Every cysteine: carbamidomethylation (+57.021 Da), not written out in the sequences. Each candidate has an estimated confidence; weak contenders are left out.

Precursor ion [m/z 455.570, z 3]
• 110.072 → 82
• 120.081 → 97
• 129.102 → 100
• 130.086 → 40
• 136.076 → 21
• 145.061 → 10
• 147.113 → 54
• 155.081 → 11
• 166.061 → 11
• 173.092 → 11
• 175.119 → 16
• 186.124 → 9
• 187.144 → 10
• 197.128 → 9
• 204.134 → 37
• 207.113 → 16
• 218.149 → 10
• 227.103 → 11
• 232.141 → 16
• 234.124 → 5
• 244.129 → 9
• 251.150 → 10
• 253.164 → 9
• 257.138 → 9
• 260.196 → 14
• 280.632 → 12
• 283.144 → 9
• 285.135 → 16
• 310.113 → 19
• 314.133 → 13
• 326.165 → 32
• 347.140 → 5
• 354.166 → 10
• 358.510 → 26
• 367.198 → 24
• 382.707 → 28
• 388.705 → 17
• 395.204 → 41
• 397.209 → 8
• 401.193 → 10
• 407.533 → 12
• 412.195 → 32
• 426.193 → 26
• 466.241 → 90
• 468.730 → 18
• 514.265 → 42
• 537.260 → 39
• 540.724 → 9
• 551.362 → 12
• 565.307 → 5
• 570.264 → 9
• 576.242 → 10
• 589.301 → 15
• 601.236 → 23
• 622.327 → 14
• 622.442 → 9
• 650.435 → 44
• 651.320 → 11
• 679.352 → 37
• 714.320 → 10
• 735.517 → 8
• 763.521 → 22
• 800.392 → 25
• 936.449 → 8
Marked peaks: 175.119 y1 +R; 232.141 y2 +G; 395.204 y3 +Y; 466.241 y4 +A; 565.307 y5 +V; 622.327 y6 +G; 679.352 y7 +G; 388.705 y8++ +P; 589.301 b5; 800.392 b8 +PGG; 314.133 int. PES; 120.081 immonium F; 136.076 immonium Y
Hits:
1) KFPESPGGVAYGR | very strong, 99%
Molecular formula: C62H93N17O18
Calculated monoisotopic mass: 1363.6884 Da
Share of listed intensity explained: 29%
Bonds covered: 8 of 12
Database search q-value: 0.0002
Protein match: NADH dehydrogenase [ubiquinone] 1 beta subcomplex subunit 9 (PSYICH_LOCUS13901, A0A9P0DBY4)
Residues: 80-92
Protein's organism: Psylliodes chrysocephalus
Precursor neutral mass: 1363.688 Da

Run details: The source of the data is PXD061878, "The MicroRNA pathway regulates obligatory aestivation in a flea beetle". Material from Psylliodes chrysocephalus was analysed. Protease used: trypsin. Instrument used: Q Exactive. Fragmentation used: HCD.